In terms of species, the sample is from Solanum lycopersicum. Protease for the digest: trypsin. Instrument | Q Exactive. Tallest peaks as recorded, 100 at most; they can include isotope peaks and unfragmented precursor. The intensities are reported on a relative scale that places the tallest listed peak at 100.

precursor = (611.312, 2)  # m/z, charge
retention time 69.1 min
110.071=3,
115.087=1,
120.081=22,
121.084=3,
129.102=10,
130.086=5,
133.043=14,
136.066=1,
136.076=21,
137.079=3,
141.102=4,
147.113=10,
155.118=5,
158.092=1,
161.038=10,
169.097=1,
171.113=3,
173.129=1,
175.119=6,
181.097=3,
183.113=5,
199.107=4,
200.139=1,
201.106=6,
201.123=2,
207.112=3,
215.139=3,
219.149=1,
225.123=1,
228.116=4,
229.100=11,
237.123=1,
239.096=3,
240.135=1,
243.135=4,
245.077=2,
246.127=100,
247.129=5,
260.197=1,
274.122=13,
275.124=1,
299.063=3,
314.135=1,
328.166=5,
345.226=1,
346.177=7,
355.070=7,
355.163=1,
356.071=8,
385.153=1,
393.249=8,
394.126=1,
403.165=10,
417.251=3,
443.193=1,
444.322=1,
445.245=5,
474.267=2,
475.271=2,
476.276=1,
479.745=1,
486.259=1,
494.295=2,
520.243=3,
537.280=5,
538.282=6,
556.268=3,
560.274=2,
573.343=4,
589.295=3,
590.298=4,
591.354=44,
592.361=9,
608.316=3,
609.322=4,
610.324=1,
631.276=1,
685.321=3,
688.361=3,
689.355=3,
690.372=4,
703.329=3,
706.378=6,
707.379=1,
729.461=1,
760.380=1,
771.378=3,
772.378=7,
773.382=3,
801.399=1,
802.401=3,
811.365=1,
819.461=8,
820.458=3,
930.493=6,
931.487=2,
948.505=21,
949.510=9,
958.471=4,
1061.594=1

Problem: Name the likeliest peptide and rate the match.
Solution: C(+57.02)IELDPTFVK
ID confidence: confident

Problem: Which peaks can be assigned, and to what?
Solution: 147.113 y1+, 393.249 y3+, 494.295 y4+, 591.354 y5+, 706.378 y6+, 819.461 y7+, 948.505 y8+, 1061.594 y9+, 274.122 b2+, 403.165 b3+, 631.276 b5+, 129.102 y1-H2O+, 130.086 y1-NH3+, 573.343 y5-H2O+, 688.361 y6-H2O+, 689.355 y6-NH3+, 930.493 y8-H2O+, 385.153 b3-H2O+, 811.365 b7-H2O+, 133.043 a1+, 246.127 a2+, 171.113 int. PT-CO, 181.097 int. PT-H2O, 199.107 int. PT, 215.139 int. IE-CO, 225.123 int. IE-H2O, 243.135 int. IE, 314.135 int. DPT, 328.166 int. PTF-H2O, 346.177 int. PTF, 445.245 int. PTFV, 120.081 immonium F, 121.084 immonium F isotope, 247.129 a2+ isotope, 275.124 b2+ isotope, 592.361 y5+ isotope, 707.379 y6+ isotope, 820.458 y7+ isotope, 949.510 y8+ isotope

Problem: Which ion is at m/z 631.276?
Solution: mz=631.276; ion=b5+; description=the first 5 residues (CIELD), charge 1+

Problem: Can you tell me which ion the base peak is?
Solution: The peak at m/z 246.127 is assigned to a2+, which represents the first 2 residues (CI), charge 1+, minus CO.

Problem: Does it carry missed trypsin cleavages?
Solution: No, none.